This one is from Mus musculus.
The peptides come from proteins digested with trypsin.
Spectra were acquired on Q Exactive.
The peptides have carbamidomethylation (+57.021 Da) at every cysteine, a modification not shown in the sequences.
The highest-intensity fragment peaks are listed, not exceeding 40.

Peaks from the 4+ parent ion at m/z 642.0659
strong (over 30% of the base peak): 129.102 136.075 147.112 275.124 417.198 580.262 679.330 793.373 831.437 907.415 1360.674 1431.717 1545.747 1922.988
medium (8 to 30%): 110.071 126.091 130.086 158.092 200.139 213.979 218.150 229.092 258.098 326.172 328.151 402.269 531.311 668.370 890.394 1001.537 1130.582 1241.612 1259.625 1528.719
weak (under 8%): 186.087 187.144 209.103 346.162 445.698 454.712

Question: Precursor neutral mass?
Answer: It comes to 2564.234 Da, via (m/z − 1.00728) × 4.

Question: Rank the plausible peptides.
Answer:
#1 HHAAYVNNLNATEEK[+42.0106]YHEALAK - 99%

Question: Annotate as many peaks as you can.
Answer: 110.071: imm. H, 126.091: imm. K(ac)-NH3, 129.102: y1-H2O, 130.086: y1-NH3, 136.075: imm. Y, 147.112: y1, 158.092: NA-CO internal, 186.087: NA internal, 200.139: y2-H2O, 209.103: b4++, 218.150: y2, 229.092: NN internal, 275.124: b2, 326.172: y6-NH3++, 328.151: b3-H2O, 346.162: b3, 402.269: y4, 417.198: b4, 445.698: b8-NH3++, 531.311: y5, 580.262: b5, 668.370: y6, 679.330: b6, 793.373: b7, 831.437: y7, 890.394: b8-NH3, 907.415: b8, 1001.537: y8, 1130.582: y9, 1241.612: y10-H2O, 1259.625: y10, 1360.674: y11, 1431.717: y12, 1528.719: y13-NH3, 1545.747: y13

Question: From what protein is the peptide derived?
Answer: Superoxide dismutase [Mn], mitochondrial (Sod2, P09671), residues 54 to 75.

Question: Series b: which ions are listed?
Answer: b2, b3, b4, b5, b6, b7 and b8.